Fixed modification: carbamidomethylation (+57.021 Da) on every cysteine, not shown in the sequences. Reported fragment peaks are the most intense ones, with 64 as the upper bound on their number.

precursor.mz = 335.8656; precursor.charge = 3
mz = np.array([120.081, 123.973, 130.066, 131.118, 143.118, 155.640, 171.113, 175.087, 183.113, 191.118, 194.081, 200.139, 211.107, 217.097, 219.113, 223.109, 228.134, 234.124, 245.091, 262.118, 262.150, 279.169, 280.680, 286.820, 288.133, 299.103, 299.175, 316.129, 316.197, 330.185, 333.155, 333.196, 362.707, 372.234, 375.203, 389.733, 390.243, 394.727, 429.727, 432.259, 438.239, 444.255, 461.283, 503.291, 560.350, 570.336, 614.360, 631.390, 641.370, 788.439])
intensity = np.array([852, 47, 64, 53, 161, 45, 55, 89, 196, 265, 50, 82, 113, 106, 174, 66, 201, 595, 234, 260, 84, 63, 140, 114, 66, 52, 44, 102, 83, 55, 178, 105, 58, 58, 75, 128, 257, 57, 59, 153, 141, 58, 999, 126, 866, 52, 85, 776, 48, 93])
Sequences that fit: {"LNFAVASRK": "99%"}
Modified residues: none
Molecular formula: C45H76N14O12
Calculated mass: 1004.5767 Da
Mass error: -1.7 ppm
Cleavages seen: 5 of 8
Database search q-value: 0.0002
Precursor neutral mass: 1004.575 Da
Order not fixed by the main ion series: L1-N2, S7-K9
Fragment matches: 390.243 [y3] | 461.283 [y4] | 560.350 [y5] | 280.680 [y5^2+] | 631.390 [y6] | 316.197 [y6^2+] | 389.733 [y7^2+] | 228.134 [b2] | 375.203 [b3] | 372.234 [y3-18] | 444.255 [y4-17] | 614.360 [y6-17] | 438.239 [y8-17^2+] | 211.107 [b2-17] | 200.139 [a2] | 143.118 [int AV-28] | 171.113 [int AV] | 191.118 [int FA-28] | 219.113 [int FA] | 234.124 [int NF-28] | 262.118 [int NF] | 333.155 [int NFA] | 120.081 [imm. F]

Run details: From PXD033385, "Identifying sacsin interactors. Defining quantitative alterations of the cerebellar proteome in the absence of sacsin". Species in the dataset: Homo sapiens and Mus musculus. Sample details: strain: C57BL/6; material: cerebellum; genotype: wild type; extract: whole tissue lysate (8 M urea); method: Orbitrap Exploris 480. Digestion of the proteins employed trypsin. Fragmented by HCD.